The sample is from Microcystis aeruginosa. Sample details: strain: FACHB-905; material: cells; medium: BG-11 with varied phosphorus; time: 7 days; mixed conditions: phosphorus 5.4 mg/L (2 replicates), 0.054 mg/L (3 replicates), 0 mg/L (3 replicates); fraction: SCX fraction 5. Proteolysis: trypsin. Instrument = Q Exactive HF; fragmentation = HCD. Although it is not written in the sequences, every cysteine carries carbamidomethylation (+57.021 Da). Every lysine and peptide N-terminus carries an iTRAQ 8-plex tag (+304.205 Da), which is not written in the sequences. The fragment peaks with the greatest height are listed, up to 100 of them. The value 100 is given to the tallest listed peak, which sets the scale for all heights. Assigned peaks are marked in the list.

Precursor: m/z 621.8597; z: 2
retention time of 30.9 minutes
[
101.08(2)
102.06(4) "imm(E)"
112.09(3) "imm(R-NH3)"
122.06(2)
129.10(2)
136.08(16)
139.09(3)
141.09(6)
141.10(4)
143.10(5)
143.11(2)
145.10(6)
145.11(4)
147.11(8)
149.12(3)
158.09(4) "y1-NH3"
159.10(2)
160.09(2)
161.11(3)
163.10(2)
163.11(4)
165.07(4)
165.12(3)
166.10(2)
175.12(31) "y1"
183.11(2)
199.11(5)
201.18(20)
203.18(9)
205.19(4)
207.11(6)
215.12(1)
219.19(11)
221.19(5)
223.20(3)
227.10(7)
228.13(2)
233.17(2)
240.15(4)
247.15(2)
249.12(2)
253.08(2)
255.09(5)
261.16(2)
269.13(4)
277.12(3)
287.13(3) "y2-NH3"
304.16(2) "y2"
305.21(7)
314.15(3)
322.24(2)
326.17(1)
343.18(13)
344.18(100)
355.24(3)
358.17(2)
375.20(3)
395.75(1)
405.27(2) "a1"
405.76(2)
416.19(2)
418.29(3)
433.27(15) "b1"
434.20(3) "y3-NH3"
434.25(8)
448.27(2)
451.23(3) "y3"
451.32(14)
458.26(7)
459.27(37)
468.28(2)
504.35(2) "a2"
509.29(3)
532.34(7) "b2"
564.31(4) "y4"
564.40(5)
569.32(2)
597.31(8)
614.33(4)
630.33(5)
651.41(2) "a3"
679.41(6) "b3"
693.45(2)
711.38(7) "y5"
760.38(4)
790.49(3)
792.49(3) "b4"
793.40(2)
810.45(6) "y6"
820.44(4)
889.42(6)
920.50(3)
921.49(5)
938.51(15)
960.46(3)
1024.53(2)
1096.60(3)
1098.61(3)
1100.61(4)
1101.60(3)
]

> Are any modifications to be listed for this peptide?
No, none.

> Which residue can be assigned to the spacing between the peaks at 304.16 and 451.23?
The gap amounts to 147.07; the matching residue is phenylalanine (F) at residue mass 147.07.

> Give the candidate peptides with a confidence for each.
QVFLFER
How sure: firm

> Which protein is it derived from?
RNA polymerase sigma factor SigA (sigA, B0JGK3), residues 118 to 124.